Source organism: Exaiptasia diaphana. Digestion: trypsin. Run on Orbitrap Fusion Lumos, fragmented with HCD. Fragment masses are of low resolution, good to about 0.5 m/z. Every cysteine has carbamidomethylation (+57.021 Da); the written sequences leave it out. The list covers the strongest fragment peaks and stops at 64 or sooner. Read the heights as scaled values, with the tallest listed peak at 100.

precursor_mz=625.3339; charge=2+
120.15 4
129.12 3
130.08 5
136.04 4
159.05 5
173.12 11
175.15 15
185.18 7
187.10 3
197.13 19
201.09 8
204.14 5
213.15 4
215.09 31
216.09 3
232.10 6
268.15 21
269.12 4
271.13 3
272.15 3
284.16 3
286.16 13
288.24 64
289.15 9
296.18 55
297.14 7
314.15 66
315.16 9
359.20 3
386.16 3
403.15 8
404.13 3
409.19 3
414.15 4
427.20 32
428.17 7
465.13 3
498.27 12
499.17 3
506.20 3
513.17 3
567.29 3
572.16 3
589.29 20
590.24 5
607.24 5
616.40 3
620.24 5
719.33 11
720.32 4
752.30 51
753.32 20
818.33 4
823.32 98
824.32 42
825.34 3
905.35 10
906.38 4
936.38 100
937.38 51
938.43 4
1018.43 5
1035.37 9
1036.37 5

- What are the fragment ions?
  175.15 (y1), 288.24 (y2), 403.15 (y3), 589.29 (y4), 752.30 (y5), 823.32 (y6), 936.38 (y7), 1035.37 (y8), 215.09 (b2), 314.15 (b3), 427.20 (b4), 498.27 (b5), 271.13 (y2-NH3), 386.16 (y3-NH3), 572.16 (y4-NH3), 1018.43 (y8-NH3), 197.13 (b2-H2O), 296.18 (b3-H2O), 409.19 (b4-H2O), 187.10 (a2), 286.16 (a3), 616.40 (prec-H2O^2+), 136.04 (imm. Y), 159.05 (imm. W), 404.13 (y3 isotope), 428.17 (b4 isotope), 499.17 (b5 isotope), 590.24 (y4 isotope), 753.32 (y5 isotope), 824.32 (y6 isotope), 937.38 (y7 isotope), 1036.37 (y8 isotope)

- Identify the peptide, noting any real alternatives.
  (ac)-ATVLAYWDIR
P(correct): 99%

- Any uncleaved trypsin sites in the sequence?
  There are none.

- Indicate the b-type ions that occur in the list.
  b2, b3, b4 and b5.

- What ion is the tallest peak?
  m/z 936.38 = y7; the last 7 residues (LAYWDIR), charge 1+.

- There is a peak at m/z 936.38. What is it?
  The ion observed at m/z 936.38 is y7. It represents the last 7 residues (LAYWDIR), charge 1+.